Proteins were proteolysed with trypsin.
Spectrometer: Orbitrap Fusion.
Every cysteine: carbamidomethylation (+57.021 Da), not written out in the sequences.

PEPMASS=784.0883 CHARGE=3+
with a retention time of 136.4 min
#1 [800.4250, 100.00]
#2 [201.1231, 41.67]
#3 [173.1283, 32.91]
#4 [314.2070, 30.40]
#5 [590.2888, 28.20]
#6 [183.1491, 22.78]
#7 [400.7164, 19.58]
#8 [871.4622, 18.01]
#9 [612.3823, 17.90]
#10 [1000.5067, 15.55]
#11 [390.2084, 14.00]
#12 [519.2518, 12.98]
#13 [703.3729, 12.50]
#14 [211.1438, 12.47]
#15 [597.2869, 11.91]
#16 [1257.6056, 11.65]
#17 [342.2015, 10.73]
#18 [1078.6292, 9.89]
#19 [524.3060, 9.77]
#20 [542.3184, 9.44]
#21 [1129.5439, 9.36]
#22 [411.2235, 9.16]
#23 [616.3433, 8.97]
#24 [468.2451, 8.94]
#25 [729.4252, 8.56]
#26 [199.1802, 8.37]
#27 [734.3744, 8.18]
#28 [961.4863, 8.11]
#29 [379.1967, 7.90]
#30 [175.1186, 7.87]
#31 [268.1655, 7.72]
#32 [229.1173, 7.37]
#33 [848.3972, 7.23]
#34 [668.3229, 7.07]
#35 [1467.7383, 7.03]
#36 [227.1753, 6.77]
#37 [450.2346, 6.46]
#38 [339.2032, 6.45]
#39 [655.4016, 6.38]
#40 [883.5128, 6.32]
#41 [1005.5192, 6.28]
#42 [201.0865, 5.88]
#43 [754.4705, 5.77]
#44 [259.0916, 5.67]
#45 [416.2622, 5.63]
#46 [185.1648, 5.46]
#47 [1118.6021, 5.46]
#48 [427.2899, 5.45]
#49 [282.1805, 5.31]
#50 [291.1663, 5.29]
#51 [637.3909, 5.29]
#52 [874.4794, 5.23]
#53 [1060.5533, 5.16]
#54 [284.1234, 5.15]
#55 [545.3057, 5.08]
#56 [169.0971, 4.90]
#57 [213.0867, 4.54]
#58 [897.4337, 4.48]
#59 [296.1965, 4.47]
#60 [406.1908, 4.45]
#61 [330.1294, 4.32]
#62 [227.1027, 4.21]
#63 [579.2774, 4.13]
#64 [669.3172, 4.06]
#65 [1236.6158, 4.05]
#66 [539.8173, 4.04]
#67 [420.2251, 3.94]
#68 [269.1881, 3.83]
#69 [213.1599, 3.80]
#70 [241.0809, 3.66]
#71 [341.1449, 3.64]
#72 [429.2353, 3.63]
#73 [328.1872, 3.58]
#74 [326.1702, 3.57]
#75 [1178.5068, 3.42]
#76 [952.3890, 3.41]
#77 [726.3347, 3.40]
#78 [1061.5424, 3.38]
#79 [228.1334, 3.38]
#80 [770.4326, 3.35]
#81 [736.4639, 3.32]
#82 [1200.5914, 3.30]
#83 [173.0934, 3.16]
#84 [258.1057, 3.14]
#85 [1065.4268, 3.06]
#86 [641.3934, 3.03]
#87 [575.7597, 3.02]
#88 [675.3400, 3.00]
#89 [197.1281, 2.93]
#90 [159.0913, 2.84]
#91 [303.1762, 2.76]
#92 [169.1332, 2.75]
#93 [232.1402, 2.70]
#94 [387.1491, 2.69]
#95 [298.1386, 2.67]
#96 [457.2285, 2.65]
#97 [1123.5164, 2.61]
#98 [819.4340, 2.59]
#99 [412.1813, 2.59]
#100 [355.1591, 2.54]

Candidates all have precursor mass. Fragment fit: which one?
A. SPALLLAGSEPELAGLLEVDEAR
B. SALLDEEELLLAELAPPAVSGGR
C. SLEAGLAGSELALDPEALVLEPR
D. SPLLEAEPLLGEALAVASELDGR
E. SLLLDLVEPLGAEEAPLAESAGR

E, i.e. SLLLDLVEPLGAEEAPLAESAGR. b and y ions matched: 1 for A, 2 for B, 2 for C, 2 for D and 23 for E.

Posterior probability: 99%
Annotation: {"int(AP)": 169.0971, "int(AE-CO)": 173.0934, "a2": 173.1283, "y1": 175.1186, "int(PL-CO)": 183.1491, "int(LV-CO)": 185.1648, "int(LL-CO)": 199.1802, "int(AE)": 201.0865, "b2": 201.1231, "int(PL)": 211.1438, "int(LV)": 213.1599, "int(EP)": 227.1027, "int(LL)": 227.1753, "int(LD)": 229.1173, "y2": 232.1402, "int(EE-H2O)": 241.0809, "int(GAE)": 258.1057, "int(EE)": 259.0916, "int(PLG)": 268.1655, "int(APL)": 282.1805, "b3-H2O": 296.1965, "int(EAP)": 298.1386, "y3": 303.1762, "b3": 314.2070, "int(VEP)": 326.1702, "int(DLV)": 328.1872, "int(AEE)": 330.1294, "int(PLGA)": 339.2032, "int(LLD)": 342.2015, "int(GAEE)": 387.1491, "y4": 390.2084, "y8++": 400.7164, "int(EAPL)": 411.2235, "b4": 427.2899, "int(DLVE)": 457.2285, "int(PLGAE)": 468.2451, "y5": 519.2518, "b5-H2O": 524.3060, "b5": 542.3184, "y6": 590.2888, "int(PLGAEE)": 597.2869, "b6-H2O": 637.3909, "b6": 655.4016, "y7": 703.3729, "y15++": 734.3744, "b7-H2O": 736.4639, "b7": 754.4705, "y8": 800.4250, "y9": 871.4622, "b8": 883.5128, "y10": 1000.5067, "y11": 1129.5439, "y12": 1200.5914, "y13": 1257.6056, "y15": 1467.7383}